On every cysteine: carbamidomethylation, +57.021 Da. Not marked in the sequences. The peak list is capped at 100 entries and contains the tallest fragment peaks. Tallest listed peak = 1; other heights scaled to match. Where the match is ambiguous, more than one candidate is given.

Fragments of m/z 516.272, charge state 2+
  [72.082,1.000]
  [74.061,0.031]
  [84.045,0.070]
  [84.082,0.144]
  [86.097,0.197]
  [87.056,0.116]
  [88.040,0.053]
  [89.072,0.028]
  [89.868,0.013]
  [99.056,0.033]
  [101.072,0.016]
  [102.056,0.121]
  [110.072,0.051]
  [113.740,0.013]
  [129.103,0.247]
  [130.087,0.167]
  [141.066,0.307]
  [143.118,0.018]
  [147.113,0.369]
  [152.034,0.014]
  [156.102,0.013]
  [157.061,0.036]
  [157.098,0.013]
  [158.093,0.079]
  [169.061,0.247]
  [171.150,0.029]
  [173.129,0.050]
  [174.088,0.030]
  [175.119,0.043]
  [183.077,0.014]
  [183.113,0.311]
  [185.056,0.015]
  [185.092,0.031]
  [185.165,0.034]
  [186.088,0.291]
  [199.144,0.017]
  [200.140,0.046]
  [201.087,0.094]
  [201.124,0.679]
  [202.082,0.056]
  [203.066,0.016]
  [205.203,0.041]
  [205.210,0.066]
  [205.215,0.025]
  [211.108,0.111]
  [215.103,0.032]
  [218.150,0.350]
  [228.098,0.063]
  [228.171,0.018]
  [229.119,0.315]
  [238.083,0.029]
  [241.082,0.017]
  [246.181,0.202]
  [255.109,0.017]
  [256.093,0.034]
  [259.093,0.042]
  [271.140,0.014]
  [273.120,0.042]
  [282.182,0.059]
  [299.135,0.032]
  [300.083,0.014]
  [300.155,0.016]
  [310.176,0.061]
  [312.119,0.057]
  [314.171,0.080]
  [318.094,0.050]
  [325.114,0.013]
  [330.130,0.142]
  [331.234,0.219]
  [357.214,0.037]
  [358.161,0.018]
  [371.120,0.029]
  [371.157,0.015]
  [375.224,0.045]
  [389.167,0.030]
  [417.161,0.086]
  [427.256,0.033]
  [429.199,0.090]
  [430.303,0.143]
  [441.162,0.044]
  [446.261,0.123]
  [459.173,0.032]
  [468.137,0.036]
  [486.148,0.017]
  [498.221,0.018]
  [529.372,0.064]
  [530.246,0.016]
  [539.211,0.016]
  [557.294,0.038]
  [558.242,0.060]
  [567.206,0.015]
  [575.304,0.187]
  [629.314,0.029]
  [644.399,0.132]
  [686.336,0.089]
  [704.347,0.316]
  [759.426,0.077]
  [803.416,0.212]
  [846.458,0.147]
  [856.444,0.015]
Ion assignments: y(1) (147.113), y(2) (218.150), y(3) (331.234), y(4) (430.303), y(5) (529.372), y(6) (644.399), y(7) (759.426), y(8) (846.458), b(2) (186.088), b(3) (273.120), y(1)-H2O (129.103), y(1)-NH3 (130.087), y(2)-H2O (200.140), y(2)-NH3 (201.124), b(2)-NH3 (169.061), b(3)-H2O (255.109), b(3)-NH3 (256.093), b(4)-NH3 (371.120), b(5)-NH3 (486.148), a(2) (158.093), int VV-CO (171.150), int NS-CO (174.088), int SD-H2O (185.056), int VV (199.144), int NS (202.082), int SD (203.066), int DV (215.103), int SDD-H2O (300.083), int DVV (314.171), int SDD (318.094), int DDV (330.130), int SDDV (417.161), int DVVI (427.256), int DDVV (429.199), V immonium (72.082), K-NH3 immonium (84.082), L/I immonium (86.097), N immonium (87.056), D immonium (88.040)
Best candidate: ANSDDVVIAK - near certain, 99%
PTMs: none; Formula: C43H74N12O17; Share of listed intensity explained: 59%; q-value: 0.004; Order not shown by the fragments: A1-N2

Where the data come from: Enzyme used for proteolysis: trypsin. The peptides were measured on Q Exactive.